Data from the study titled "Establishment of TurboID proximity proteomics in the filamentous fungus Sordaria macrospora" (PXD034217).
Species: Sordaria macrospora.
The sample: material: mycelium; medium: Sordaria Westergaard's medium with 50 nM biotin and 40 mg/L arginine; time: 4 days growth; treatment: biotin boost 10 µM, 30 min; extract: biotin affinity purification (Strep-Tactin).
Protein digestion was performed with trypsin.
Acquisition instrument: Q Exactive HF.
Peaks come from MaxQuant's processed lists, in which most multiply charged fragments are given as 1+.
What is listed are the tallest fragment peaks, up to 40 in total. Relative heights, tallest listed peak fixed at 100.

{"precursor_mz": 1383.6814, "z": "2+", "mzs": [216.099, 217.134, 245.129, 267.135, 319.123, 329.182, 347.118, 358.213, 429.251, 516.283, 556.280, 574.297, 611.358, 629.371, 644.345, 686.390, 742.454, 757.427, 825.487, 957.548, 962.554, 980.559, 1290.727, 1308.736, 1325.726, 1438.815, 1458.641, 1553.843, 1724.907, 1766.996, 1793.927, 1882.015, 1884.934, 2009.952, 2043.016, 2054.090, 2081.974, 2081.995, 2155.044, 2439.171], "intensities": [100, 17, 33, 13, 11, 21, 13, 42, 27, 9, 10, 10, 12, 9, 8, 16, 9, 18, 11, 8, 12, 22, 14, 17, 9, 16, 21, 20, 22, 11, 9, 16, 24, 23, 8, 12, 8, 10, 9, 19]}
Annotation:
216.099 → b2
217.134 → int(PF-CO)
245.129 → int(PF)
267.135 → y2
319.123 → int(C[+57.0215]W-CO)
329.182 → b3
347.118 → int(C[+57.0215]W)
358.213 → int(IPF)
429.251 → int(PFLA)
516.283 → int(PFLAS)
556.280 → b5-NH3
629.371 → int(PFLASL)
686.390 → b6
757.427 → b7
957.548 → b9
1290.727 → b12-H2O
1308.736 → b12
1458.641 → y12
1766.996 → b16
1882.015 → b17
2009.952 → y17
Candidates:
1. TNIPFLASLLTHPTFIDGNC[+57.0215]WTTF, 0.90
Modified residues: carbamidomethylation on C20; Formula: C129H188N30O36S; Calculated mass: 2765.3523 Da; Precursor error: -1.5 ppm; Bond coverage: 9 of 23; Protein match: Pyruvate carboxylase (SMACR_05967, A0A8S8ZUM7); Taxon: Sordaria macrospora; Order not shown by the fragments: T1-N2, P4-L6, S8-L9, L10-H12, P13-I16, G18-T22, T23-F24